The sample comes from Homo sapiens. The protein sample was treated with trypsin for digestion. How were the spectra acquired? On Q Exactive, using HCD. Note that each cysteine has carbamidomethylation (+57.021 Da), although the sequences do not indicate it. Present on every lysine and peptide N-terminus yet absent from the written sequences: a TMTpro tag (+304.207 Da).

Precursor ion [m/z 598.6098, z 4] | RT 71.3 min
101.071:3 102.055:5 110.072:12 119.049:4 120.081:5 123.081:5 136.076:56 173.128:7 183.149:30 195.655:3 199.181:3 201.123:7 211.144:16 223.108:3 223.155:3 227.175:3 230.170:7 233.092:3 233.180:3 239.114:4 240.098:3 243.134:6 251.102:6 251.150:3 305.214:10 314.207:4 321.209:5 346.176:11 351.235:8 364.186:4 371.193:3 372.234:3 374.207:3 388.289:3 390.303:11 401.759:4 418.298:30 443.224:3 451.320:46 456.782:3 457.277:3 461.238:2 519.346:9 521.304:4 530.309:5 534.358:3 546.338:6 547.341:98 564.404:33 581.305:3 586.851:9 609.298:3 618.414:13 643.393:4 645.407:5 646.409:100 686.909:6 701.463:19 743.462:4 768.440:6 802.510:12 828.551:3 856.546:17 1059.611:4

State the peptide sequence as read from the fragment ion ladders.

The 4+ precursor ion, m/z 598.6098, has neutral mass 2390.410 Da.

Starting from water plus a proton (19.018), the y series reads from the C-terminus:
y1 451.320: +432.302 = K(+304.21)
y2 564.404: +113.084 = L/I
y3 701.463: +137.059 = H
y4 802.510: +101.047 = T
y6 1059.611: +257.101 = maybe A + W, or C(+57.02) + P, or E + Q; order not shown
Intact peptide (MH+) less the final y ion: 1331.81 = residues left unassigned

The b series goes from the N-terminus, and its starting value is a proton (1.007):
b1 418.298: +417.291 = L/I with the terminal +304.21
b2 547.341: +129.043 = E
b3 646.409: +99.068 = V
b4 743.462: +97.053 = P
b5 856.546: +113.084 = L/I

Given the precursor mass, the b ion at 856.546 and the y ion at 1059.611 break bonds that are 476.27 apart: residues left unassigned

From these steps alone: LEVPL{476.27}{257.101}THLK. L = Leu or Ile.

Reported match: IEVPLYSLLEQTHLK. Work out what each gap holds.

YSLL weighs 476.263, for the gap of 476.27.
EQ weighs 257.101, for the gap of 257.101.
The peptide's calculated mass is 2390.407 Da.

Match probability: 99%
Annotated peaks:
m/z 451.320: y1
m/z 564.404: y2
m/z 701.463: y3
m/z 351.235: y3^2+
m/z 802.510: y4
m/z 401.759: y4^2+
m/z 1059.611: y6
m/z 530.309: y6^2+
m/z 586.851: y7^2+
m/z 643.393: y8^2+
m/z 686.909: y9^2+
m/z 768.440: y10^2+
m/z 418.298: b1
m/z 547.341: b2
m/z 646.409: b3
m/z 743.462: b4
m/z 856.546: b5
m/z 456.782: y5-H2O^2+
m/z 457.277: y5-NH3^2+
m/z 521.304: y6-H2O^2+
m/z 390.303: a1
m/z 519.346: a2
m/z 618.414: a3
m/z 828.551: a5
m/z 173.128: SL-CO internal
m/z 183.149: PL-CO internal
m/z 199.181: LL-CO internal
m/z 201.123: SL internal
m/z 211.144: PL internal
m/z 223.108: YS-CO internal
m/z 223.155: HL-CO internal
m/z 227.175: LL internal
m/z 233.092: YS-H2O internal
m/z 239.114: TH internal
m/z 243.134: LE internal
m/z 251.102: YS internal
m/z 251.150: HL internal
m/z 314.207: SLL internal
m/z 346.176: LYS-H2O internal
m/z 364.186: LYS internal
m/z 371.193: LEQ internal
m/z 374.207: PLY internal
m/z 461.238: PLYS internal
m/z 101.071: immonium Q
m/z 102.055: immonium E
m/z 110.072: immonium H
m/z 136.076: immonium Y
m/z 305.214: intact tag